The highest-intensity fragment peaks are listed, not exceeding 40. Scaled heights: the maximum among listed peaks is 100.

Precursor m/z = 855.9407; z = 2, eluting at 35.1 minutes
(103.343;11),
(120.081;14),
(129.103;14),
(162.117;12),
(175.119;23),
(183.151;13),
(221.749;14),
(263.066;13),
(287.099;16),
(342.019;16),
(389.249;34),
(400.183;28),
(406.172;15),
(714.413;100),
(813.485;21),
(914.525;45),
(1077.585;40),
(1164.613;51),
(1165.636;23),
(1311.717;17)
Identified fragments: imm F 120.081, y1 175.119, internal-GND 287.099, y3 389.249, b4 400.183, y6 714.413, y7 813.485, y8 914.525, y9 1077.585, y10 1164.613, y11 1311.717
Leading candidate: IGNDFSYTVPIDTLR
How sure: 99%
Mods: none | Elemental formula: C77H119N19O25 | Precursor error: +2.6 ppm | Share of listed intensity explained: 75% | Bond coverage: 8 of 14 | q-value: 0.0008 | Taxon: Anncaliia algerae | Measured neutral mass: 1709.867 Da | Residues the ladder does not order: I1-D4, P10-D12, T13-L14

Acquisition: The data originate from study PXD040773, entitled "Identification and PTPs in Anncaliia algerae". Species of origin: Anncaliia algerae. The study sought new polar tube proteins of the microsporidian Anncaliia algerae. Polar tubes were purified from germinated spores, and their proteins were extracted in three ways (total extract, SDS extract, and sequential SDS then DTT extract) and identified by LC-MS/MS. Spores germinated 2 h at 20 °C; polar tubes sonicated and purified by centrifugation; proteins extracted (total SDS/DTT, SDS, or sequential SDS then DTT), trypsin digested; nano-LC C18, Q Exactive HF-X, data-dependent acquisition, Mascot search. Recorded for this sample: material: purified polar tubes from germinated spores; extract: total extract: 2.5% SDS with 100 mM DTT. Protease for the digest: trypsin. MS/MS fragmentation: HCD.